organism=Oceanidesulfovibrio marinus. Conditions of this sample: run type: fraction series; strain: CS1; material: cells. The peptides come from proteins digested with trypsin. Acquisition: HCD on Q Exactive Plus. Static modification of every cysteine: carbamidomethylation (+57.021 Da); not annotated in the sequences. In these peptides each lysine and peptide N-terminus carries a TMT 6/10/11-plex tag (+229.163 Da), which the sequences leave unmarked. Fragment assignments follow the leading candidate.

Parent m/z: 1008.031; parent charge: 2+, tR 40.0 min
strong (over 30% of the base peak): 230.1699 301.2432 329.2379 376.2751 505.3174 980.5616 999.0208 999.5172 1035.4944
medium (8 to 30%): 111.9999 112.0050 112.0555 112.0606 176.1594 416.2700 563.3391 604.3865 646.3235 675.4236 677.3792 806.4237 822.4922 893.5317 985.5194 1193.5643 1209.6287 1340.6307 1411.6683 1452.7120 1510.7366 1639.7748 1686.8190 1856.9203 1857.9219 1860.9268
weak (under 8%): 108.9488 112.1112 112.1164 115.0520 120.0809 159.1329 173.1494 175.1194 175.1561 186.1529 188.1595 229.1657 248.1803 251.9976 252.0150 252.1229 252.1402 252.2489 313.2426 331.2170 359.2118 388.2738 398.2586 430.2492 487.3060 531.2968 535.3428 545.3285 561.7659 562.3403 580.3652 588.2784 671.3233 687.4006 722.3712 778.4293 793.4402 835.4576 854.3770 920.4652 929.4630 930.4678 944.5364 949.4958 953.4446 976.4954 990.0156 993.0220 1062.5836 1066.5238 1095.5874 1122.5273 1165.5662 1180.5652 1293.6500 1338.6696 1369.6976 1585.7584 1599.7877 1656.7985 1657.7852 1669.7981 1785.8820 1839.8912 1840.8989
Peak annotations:
  376.2751 y1
  505.3174 y2
  604.3865 y3
  675.4236 y4
  822.4922 y5
  893.5317 y6
  980.5616 y7
  1095.5874 y8
  1209.6287 y9
  1338.6696 y10
  1452.7120 y11
  1599.7877 y12
  1686.8190 y13
  329.2379 b1
  416.2700 b2
  563.3391 b3
  677.3792 b4
  806.4237 b5
  920.4652 b6
  1035.4944 b7
  1122.5273 b8
  1193.5643 b9
  1340.6307 b10
  1411.6683 b11
  1510.7366 b12
  1639.7748 b13
  487.3060 y2-H2O
  1669.7981 y13-NH3
  398.2586 b2-H2O
  545.3285 b3-H2O
  301.2432 a1
  388.2738 a2
  535.3428 a3
  778.4293 a5
  1165.5662 a9
  999.0208 precursor-H2O++
  999.5172 precursor-NH3++
  120.0809 imm F
  230.1699 whole tag
Top candidate: VSFNENDSAFAVEK
Match confidence: 99%
Formula: C84[13C]8H141N19[15N]2O29 | Calculated mass: 2014.0413 Da | Intensity explained: 72% | Measured neutral mass: 2014.047 Da